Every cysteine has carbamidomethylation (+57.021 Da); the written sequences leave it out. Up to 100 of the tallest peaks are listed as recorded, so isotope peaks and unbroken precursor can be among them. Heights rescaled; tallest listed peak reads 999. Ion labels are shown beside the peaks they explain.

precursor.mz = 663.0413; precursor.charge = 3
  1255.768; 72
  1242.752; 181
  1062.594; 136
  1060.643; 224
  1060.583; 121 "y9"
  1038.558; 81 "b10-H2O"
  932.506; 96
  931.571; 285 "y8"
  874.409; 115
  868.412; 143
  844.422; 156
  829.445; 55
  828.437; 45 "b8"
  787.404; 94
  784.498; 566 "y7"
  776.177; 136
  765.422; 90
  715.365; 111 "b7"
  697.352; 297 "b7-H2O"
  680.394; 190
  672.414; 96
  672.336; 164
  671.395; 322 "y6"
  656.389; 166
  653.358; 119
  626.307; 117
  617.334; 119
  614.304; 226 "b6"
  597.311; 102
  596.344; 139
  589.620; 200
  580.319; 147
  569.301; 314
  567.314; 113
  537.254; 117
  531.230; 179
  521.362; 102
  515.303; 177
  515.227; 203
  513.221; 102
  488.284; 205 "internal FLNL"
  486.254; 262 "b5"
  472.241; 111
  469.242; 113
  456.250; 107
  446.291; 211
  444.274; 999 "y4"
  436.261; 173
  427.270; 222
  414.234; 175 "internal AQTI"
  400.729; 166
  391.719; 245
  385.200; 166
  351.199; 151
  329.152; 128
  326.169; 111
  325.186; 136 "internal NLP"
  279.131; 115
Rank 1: ALETAQTIVEFLNLPISK (prob. 90%)
Intensity explained: 38%
Bond coverage: 9 of 17
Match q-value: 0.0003
Order not fixed by the main ion series: A1-A5, N13-L14, P15-K18

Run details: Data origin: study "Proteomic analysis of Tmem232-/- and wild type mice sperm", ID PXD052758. The sample was obtained from Mus musculus. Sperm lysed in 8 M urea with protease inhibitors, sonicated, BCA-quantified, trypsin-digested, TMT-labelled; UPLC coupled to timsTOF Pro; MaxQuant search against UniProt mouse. Sample conditions: material: sperm from caudal epididymis; time: 8 weeks old; multiplexed genotypes: Tmem232 knockout and wild type. Proteins were subjected to digestion with trypsin. Run on timsTOF Pro. Fragment m/z values are singly charged equivalents where a charge could be assigned, and as recorded otherwise.